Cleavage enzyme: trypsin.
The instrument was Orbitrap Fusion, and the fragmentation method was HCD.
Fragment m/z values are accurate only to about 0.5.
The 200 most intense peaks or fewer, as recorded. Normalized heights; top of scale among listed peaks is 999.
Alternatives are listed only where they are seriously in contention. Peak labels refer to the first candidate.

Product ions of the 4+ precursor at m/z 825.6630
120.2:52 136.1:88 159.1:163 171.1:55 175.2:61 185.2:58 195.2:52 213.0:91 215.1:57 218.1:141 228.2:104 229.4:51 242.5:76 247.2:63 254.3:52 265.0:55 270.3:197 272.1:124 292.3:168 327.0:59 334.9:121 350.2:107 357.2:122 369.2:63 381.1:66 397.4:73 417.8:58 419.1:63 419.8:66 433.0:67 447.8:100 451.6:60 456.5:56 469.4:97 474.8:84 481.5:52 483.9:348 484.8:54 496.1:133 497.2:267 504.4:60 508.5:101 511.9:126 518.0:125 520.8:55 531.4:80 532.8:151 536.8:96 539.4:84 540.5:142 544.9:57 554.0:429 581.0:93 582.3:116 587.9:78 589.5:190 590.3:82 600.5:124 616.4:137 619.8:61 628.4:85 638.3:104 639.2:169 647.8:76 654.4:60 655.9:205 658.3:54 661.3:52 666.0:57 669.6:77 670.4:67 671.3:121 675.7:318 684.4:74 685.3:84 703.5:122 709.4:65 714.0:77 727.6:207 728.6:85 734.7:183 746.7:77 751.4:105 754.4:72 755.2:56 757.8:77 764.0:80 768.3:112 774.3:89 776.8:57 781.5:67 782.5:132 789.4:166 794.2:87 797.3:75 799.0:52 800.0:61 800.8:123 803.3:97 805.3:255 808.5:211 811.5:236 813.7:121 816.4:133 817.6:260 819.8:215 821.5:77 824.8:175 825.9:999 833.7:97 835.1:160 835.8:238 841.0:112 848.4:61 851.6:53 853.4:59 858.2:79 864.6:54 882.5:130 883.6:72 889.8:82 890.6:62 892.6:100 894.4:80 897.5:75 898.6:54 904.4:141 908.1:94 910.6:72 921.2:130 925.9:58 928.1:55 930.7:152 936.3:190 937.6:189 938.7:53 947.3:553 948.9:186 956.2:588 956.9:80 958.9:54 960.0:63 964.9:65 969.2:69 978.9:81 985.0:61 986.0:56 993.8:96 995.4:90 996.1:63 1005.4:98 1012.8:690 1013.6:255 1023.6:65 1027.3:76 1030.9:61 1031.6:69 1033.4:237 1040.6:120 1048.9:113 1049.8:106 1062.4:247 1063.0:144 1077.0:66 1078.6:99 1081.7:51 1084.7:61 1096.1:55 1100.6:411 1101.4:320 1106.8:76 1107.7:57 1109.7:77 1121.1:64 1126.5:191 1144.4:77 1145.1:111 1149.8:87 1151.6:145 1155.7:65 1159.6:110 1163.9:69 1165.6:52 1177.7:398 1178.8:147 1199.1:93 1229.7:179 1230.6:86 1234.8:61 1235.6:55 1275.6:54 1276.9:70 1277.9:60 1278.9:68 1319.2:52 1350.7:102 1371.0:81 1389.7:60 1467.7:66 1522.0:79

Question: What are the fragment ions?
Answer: y1 +R = 175.2, y8 = 904.4, y10 +PV = 1100.6, y11 +E = 1229.7, y13 +TH = 1467.7, y14^2 +E = 799.0, y17^2 +QDA = 956.2, y18^2 +L = 1012.8, y18^3 = 675.7, y19^2 +V = 1062.4, y24^2 = 1275.6, b2 +VL = 213.0, b9 = 936.3, b11^2 +IG = 554.0, b12 +A = 1177.7, b14 +VL = 1389.7, b2-H2O = 195.2, Imm-Y = 136.1, y10 M+1 = 1101.4, b12 M+1 = 1178.8, y11 M+1 = 1230.6

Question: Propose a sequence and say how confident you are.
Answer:
1. VLAAHEEADIGAVLQDAETHEPVAYSVTHAR (0.99)

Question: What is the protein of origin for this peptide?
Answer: Peptidase S9 prolyl oligopeptidase catalytic domain-containing protein (Q8RPA3), residues 239 to 269.